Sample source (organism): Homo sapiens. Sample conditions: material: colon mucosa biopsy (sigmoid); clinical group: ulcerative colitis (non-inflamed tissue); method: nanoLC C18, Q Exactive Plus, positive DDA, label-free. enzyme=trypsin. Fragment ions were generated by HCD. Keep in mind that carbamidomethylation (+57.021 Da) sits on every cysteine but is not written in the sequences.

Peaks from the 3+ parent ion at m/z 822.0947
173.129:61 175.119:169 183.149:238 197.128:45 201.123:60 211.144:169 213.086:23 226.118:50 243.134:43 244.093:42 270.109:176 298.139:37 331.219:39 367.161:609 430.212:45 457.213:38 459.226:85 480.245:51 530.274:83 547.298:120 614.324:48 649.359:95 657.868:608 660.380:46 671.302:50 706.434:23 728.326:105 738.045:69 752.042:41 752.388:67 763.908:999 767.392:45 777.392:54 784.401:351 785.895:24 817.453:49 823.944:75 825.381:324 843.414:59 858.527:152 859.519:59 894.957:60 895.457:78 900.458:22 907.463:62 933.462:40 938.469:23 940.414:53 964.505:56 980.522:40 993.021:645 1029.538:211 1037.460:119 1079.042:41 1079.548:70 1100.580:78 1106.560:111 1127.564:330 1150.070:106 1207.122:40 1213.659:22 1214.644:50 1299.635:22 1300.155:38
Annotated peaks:
175.12	y1
183.15	a2
197.13	internal-PV
211.14	b2
213.09	internal-DP
244.09	internal-DQ
270.11	internal-PGD
367.16	internal-PPGD
457.21	internal-DQRG
459.23	internal-DPVF
480.25	b5
530.27	y4-NH3
547.30	y4
649.36	y11-NH3^2+
657.87	y11^2+
660.38	y5
671.30	internal-PVFDPD
752.04	y20^3+
763.91	y13^2+
784.40	y21^3+
858.53	y7
894.96	y15^2+
895.46	y15^2+ 13C
938.47	b9
993.02	y17^2+
1079.04	y19^2+
1079.55	y19^2+ 13C
1127.56	y20^2+
Proposed sequence: IPPGDPVFDPDQRGDVVLPFQR [90%]
Molecular formula: C112H170N30O33 | Calculated mass: 2463.2547 Da | Order not shown by the fragments: G4-D5, P6-V7, F8-D9, P10-D11, Q12-D15, P19-Q21